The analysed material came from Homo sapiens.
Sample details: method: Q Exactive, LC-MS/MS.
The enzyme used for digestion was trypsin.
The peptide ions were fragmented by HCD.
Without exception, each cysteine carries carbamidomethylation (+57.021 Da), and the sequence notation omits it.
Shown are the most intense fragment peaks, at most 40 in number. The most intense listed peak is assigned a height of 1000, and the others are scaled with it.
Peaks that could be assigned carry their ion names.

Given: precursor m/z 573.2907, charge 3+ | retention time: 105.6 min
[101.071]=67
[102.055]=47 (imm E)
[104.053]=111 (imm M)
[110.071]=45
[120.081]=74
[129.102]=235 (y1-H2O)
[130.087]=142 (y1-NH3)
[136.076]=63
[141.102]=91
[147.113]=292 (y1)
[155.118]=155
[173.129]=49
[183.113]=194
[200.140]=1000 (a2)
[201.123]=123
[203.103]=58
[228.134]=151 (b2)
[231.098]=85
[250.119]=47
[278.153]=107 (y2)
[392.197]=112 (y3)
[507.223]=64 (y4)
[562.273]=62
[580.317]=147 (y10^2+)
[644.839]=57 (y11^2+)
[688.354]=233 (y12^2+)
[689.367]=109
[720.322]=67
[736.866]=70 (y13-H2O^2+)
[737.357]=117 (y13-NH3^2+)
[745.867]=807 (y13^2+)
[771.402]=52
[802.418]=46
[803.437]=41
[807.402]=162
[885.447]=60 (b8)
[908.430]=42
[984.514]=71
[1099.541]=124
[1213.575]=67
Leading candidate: NIDSEGRILNVDNMK
Match confidence: 99%
Not ruled out: -
Molecular formula: C70H120N22O26S; Calculated monoisotopic mass: 1716.8465 Da; Precursor mass error: +2.2 ppm; Explained intensity: 66%; From protein: TBC1 domain family member 15 (TBC1D15, Q8TC07); Measured neutral mass: 1716.850 Da; Residues whose order the peaks leave open: N1-I2, G6-I8, L9-V11